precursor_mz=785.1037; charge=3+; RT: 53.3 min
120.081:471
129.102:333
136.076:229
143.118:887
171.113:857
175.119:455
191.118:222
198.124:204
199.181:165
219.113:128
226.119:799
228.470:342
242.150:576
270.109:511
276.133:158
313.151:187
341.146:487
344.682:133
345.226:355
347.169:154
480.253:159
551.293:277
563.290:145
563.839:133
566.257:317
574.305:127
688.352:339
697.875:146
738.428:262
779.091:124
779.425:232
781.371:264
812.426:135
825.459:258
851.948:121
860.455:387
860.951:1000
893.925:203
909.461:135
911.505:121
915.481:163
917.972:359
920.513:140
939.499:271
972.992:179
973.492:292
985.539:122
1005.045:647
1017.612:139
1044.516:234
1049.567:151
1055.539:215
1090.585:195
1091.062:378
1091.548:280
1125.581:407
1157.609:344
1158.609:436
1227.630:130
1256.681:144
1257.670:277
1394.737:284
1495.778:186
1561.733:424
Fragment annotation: [(175.12, "y1"), (345.23, "y3"), (563.84, "y10 2+"), (985.54, "y18 2+"), (1049.57, "y19 2+"), (825.46, "b7"), (1227.63, "b11"), (1005.05, "b18 2+"), (911.51, "y8-NH3"), (120.08, "b2-NH3 2+"), (779.43, "precursor-NH3 3+")]
Peptide call: VRQLQAESVSEVVVNRVDVAR
How sure: 0.90
Mods: none
Elemental formula: C99H173N33O33
Mass error: +0.8 ppm
Explained intensity: 16%
Backbone bonds with an ion: 6 of 20
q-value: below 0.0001
From protein: DNA-directed RNA polymerase, mitochondrial (POLRMT, O00411)
Position in protein: 70-90
Species: Homo sapiens
Neutral mass: 2352.289 Da
Apparently also in the isolation window: AVAFQNPQTHVIENLHAAAYR (3+), giving b2 171.11, b3 242.15, y4 480.25, y5 551.29, y6 688.35, y8 915.48, y10 1157.61, y11 1256.68

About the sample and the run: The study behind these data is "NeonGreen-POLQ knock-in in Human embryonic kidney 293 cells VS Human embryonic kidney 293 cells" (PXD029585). The analysed material came from Homo sapiens. Peptides were produced with trypsin as the protease. Tandem mass spectra were obtained on Orbitrap Exploris 480 by means of HCD fragmentation.